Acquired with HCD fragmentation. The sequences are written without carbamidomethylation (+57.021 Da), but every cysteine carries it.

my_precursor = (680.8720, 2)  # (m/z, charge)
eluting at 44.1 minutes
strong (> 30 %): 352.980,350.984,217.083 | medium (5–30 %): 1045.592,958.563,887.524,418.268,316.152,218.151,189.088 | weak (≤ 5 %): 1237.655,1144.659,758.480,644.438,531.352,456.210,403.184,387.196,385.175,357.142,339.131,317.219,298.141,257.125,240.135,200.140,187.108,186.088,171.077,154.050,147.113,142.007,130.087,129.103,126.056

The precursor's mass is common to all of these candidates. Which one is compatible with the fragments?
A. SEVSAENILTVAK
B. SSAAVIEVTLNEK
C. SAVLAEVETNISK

Choice A (SEVSAENILTVAK). b and y ions that find a matching peak: 14 for A, 1 for B and 1 for C.

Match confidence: 99%
Matched peaks: [(147.113, "y1"), (218.151, "y2"), (317.219, "y3"), (418.268, "y4"), (531.352, "y5"), (644.438, "y6"), (758.480, "y7"), (887.524, "y8"), (958.563, "y9"), (1045.592, "y10"), (1144.659, "y11"), (217.083, "b2"), (316.152, "b3"), (403.184, "b4"), (129.103, "y1-H2O"), (130.087, "y1-NH3"), (200.140, "y2-H2O"), (298.141, "b3-H2O"), (385.175, "b4-H2O"), (456.210, "b5-H2O"), (189.088, "a2")]